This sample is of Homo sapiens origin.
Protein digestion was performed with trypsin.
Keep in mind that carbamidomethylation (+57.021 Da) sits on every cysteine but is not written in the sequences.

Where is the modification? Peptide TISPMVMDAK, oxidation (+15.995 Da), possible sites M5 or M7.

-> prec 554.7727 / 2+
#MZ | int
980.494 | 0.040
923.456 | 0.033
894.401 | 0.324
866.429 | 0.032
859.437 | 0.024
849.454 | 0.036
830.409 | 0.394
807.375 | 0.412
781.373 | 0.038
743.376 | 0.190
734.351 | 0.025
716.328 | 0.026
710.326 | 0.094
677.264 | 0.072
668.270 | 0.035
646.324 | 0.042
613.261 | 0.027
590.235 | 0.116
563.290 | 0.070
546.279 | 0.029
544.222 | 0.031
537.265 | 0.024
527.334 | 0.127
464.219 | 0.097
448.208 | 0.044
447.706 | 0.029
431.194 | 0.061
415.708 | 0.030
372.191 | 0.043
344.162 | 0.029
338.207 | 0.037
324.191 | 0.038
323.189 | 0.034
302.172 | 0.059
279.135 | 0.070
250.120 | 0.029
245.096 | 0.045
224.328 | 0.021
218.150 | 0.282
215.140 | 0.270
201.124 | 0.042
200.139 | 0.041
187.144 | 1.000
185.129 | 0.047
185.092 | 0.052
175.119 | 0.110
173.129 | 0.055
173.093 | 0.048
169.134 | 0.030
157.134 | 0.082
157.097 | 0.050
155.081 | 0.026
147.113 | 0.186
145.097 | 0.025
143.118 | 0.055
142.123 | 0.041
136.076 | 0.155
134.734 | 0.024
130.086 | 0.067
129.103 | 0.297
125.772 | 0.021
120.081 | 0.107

The modification must be on M5, not on M7, to fit y4 at 464.219 and y5 at 563.290. The peptide is TISPM[Oxidation]VMDAK, with the modification on M5.

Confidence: confident
Ions assigned: y1-H2O at 129.103; y1-NH3 at 130.086; y1 at 147.113; internal SP-CO at 157.097; internal SP at 185.092; a2 at 187.144; y2-H2O at 200.139; y2-NH3 at 201.124; b2 at 215.140; y2 at 218.150; internal PM[Oxidation] at 245.096; b3 at 302.172; internal PM[Oxidation]V at 344.162; y8-CH4SO^2+ at 415.708; internal SPM[Oxidation]V at 431.194; y8^2+ at 447.706; y4 at 464.219; y5 at 563.290; internal PM[Oxidation]VMD at 590.235; y6-CH4SO at 646.324; y6 at 710.326; y7-CH4SO at 743.376; y7 at 807.375; y8-CH4SO at 830.409; y8 at 894.401